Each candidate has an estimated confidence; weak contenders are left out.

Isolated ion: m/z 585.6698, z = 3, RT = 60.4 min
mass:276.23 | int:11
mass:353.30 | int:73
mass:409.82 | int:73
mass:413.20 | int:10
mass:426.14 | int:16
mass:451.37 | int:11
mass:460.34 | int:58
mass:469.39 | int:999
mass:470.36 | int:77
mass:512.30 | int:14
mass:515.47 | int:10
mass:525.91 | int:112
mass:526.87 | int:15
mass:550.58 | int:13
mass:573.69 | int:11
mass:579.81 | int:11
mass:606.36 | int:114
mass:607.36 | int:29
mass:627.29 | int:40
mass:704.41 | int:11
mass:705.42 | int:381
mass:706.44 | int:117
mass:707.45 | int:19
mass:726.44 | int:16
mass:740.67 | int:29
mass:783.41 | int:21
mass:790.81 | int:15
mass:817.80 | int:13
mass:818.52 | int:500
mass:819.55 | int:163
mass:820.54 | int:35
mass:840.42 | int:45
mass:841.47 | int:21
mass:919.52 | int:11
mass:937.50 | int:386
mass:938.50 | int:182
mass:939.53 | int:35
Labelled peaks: 627.29 is y5 | 783.41 is y7 +GV | 840.42 is y8 +G | 937.50 is y9 +P | 469.39 is y9^2+ | 525.91 is y10^2+ +L | 606.36 is b3 +(+304.21)-GLM | 705.42 is b4 +V | 353.30 is b4^2+ | 818.52 is b5 +L | 409.82 is b5^2+ | 740.67 is b12^2+ | 460.34 is y9-18^2+ | 607.36 is b3 isotope | 706.44 is b4 isotope | 819.55 is b5 isotope | 841.47 is y8 isotope | 938.50 is y9 isotope
Peptide candidates:
- (+304.21)-GLMVLPGGVDVHTR: 99%
Precursor error: +2.4 ppm | Matched intensity: 90% | Cleavages seen: 7 of 13 | Protein: Dihydropyrimidinase-related protein 4 (DPYSL4, O14531) | Residues: 62-75 | Taxon: Homo sapiens | Order not fixed by the main ion series: G1-M3, G8-V9, D10-H12, T13-R14

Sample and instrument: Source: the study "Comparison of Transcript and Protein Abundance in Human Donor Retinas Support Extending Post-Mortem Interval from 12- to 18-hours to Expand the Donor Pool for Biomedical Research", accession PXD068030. The sample was obtained from Homo sapiens. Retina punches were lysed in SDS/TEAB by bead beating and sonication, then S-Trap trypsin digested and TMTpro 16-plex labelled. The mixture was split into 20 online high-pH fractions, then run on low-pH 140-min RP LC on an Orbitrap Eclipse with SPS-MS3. Digestion protease: trypsin. Precursors were fragmented using CID; instrument: Orbitrap Eclipse. Fragment m/z values are accurate only to about 0.5.